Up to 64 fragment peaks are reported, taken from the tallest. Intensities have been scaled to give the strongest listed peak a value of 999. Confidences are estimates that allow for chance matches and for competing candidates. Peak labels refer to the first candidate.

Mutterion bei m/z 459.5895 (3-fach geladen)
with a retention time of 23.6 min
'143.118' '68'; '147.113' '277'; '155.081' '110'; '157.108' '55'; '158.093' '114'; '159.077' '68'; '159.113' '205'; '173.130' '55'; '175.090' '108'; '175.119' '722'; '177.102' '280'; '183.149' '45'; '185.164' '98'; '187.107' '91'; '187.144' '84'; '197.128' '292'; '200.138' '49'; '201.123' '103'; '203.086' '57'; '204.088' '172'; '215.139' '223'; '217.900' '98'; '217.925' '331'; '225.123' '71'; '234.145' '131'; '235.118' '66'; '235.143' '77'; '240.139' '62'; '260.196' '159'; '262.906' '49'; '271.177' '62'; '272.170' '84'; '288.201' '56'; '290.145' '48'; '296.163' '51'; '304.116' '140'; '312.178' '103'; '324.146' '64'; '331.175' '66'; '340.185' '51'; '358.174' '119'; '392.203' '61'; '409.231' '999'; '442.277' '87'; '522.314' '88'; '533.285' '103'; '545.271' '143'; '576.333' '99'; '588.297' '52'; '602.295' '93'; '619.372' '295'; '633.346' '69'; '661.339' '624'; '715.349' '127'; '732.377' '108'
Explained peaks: a2 (155.081), y1-18 (157.108), y1-17 (158.093), y1 (175.119), internal PH (235.118), y2 (312.178), b6^2 (331.175), y3-17 (392.203), y3 (409.231), y4 (522.314), b5 (533.285), y5 (619.372), a6 (633.346), b6 (661.339)
Proposed peptide: [Gln->pyro-Glu]-QAPPRQPPLPHR
Confidence: 0.99
PTMs: cyclisation to pyroglutamate on the N-terminus
Calculated mass: 1375.7473 Da
Bonds covered: 7 of 11
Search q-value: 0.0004
Source protein: KH domain-containing, RNA-binding, signal transduction-associated protein 1 (KHDRBS1, Q29RQ2)
Location: 32-43
Species: Bos taurus
Neutral mass: 1375.747 Da

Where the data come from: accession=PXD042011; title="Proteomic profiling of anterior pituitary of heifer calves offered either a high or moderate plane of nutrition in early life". Organism: Bos taurus. Experimental condition: material: anterior pituitary; time: 21 weeks of age. Digestion protease: trypsin. Fragmentation was carried out by HCD, with Q Exactive HF as the instrument.